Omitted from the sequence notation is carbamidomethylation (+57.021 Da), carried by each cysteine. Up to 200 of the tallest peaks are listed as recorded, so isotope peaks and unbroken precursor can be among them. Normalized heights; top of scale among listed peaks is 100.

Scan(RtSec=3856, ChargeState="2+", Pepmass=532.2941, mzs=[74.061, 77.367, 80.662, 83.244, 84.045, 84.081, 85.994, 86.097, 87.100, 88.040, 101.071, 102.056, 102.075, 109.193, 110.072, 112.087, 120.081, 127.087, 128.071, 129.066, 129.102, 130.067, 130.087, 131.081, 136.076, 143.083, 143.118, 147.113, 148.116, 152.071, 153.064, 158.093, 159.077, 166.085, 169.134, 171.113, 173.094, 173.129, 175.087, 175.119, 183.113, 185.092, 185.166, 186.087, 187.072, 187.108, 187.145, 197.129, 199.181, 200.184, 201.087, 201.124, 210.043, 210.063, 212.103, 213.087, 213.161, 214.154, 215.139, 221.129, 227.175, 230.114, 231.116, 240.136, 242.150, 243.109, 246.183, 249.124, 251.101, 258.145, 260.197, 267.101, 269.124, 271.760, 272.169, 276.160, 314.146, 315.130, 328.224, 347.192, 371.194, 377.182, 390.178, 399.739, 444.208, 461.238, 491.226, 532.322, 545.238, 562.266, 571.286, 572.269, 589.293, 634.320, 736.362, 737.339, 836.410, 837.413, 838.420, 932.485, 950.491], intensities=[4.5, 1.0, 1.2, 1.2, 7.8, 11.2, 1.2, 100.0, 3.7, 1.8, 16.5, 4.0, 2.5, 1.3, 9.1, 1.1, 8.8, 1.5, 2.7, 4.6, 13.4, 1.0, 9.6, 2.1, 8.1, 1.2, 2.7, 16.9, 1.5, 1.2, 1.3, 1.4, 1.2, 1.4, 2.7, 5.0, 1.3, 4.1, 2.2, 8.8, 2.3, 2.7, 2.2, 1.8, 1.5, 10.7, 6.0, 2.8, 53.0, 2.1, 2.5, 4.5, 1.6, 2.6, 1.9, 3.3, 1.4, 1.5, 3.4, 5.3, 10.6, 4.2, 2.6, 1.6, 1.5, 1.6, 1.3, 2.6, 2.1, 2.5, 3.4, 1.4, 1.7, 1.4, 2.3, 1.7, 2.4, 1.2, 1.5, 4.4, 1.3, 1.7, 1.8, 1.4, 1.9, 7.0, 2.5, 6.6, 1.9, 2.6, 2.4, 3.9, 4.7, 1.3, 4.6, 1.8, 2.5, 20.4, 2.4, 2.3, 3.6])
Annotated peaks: 147.113: y1, 276.160: y2, 347.192: y3, 461.238: y4, 589.293: y5, 736.362: y6, 837.413: y7, 950.491: y8, 227.175: b2, 328.224: b3, 129.102: y1-H2O, 130.087: y1-NH3, 258.145: y2-H2O, 444.208: y4-NH3, 571.286: y5-H2O, 572.269: y5-NH3, 932.485: y8-H2O, 199.181: a2, 158.093: NA-CO internal, 173.094: AE-CO internal, 186.087: NA internal, 187.145: IT-CO internal, 197.129: IT-H2O internal, 201.087: AE internal, 215.139: IT internal, 221.129: TF-CO internal, 243.109: QN internal, 249.124: TF internal, 314.146: QNA internal, 315.130: NAE internal, 377.182: TFQ internal, 390.178: FQN internal, 491.226: TFQN internal, 74.061: T immonium, 84.045: E-H2O immonium, 84.081: K-NH3 immonium, 86.097: L/I immonium, 101.071: Q immonium, 102.056: E immonium, 120.081: F immonium, 87.100: L/I immonium isotope, 102.075: Q immonium isotope, 148.116: y1 isotope, 200.184: a2 isotope, 838.420: y7 isotope
Proposed peptides:
#1 IITFQNAEK	99%
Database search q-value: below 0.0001
Species: Caenorhabditis elegans
Neutral mass: 1062.574 Da

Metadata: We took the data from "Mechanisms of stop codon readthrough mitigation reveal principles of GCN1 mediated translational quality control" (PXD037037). Organisms in this study: Caenorhabditis elegans and Homo sapiens. Cleaved with trypsin. Acquisition details: instrument Q Exactive HF, fragmentation HCD.